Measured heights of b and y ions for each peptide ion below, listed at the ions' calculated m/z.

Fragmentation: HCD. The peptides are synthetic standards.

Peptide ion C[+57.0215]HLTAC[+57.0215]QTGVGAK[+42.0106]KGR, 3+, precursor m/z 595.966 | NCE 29
175.119 2 y(1)
232.140 10 y(2)
292.136 6 b(5)++
298.097 64 b(2)
301.193 6 y(5)++
329.703 30 y(6)++
360.235 10 y(3)
372.152 10 b(6)++
379.238 8 y(7)++
407.748 19 y(8)++
411.181 28 b(3)
436.181 6 b(7)++
458.272 11 y(9)++
486.705 10 b(8)++
512.229 8 b(4)
515.216 7 b(9)++
522.301 6 y(10)++
530.341 12 y(4)
583.266 16 b(5)
601.378 13 y(5)
602.317 14 y(11)++
637.835 18 y(12)++
658.399 100 y(6)
688.359 57 y(13)++
743.296 17 b(6)
744.901 68 y(14)++
757.468 17 y(7)
814.489 50 y(8)
871.355 11 b(7)
915.537 26 y(9)
1029.424 17 b(9)
1043.596 3 y(10)
1128.492 3 b(10)

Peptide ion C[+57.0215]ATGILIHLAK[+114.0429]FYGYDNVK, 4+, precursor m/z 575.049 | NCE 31
147.113 11 y(1)
232.075 29 b(2)
246.181 3 y(2)
333.123 13 b(3)
360.224 7 y(3)
390.144 3 b(4)
429.703 4 y(7)++
433.731 7 b(8)++
475.251 15 y(4)
490.273 3 b(9)++
503.228 6 b(5)
523.600 5 y(12)+++
561.295 7 y(13)+++
598.989 3 y(14)+++
616.312 9 b(6)
624.306 7 y(9)++
636.684 4 y(15)+++
638.314 21 y(5)
646.861 3 b(11)++
659.825 6 y(10)++
689.374 7 y(17)+++
695.336 100 y(6)
716.367 5 y(11)++
729.396 7 b(7)
784.896 21 y(12)++
841.438 11 y(13)++
858.399 45 y(7)
897.981 16 y(14)++
954.523 8 y(15)++
983.033 5 y(16)++
1005.468 15 y(8)
1050.576 4 b(10)

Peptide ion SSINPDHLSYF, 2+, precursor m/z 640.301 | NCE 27
166.086 100 y(1)
175.071 24 b(2)
329.150 30 y(2)
402.198 19 b(4)
439.706 7 y(7)++
476.230 10 b(9)++
666.325 11 y(5)
751.337 9 b(7)
864.421 15 b(8)
878.404 94 y(7)
951.453 40 b(9)
992.447 65 y(8)
1114.516 26 b(10)